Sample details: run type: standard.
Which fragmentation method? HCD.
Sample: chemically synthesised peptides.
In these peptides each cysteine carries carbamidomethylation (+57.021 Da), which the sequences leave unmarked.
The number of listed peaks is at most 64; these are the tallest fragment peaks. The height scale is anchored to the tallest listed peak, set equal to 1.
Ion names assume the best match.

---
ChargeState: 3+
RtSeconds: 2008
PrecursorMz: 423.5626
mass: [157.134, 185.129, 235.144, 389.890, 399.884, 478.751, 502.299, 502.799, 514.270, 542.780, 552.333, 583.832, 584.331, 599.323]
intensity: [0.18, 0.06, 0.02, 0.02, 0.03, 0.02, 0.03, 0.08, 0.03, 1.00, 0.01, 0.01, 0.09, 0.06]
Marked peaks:
157.134  a2
185.129  b2
399.884  y10^3
478.751  y7^2
514.270  y8^2
542.780  y9^2
599.323  y10^2
What it could be:
1. ALGAYRDSIFR: good, 90%
Theoretical neutral mass: 1267.6673 Da | Precursor error: -1.1 ppm | Precursor neutral mass: 1267.666 Da | Stretches of unproven order: Y5-R11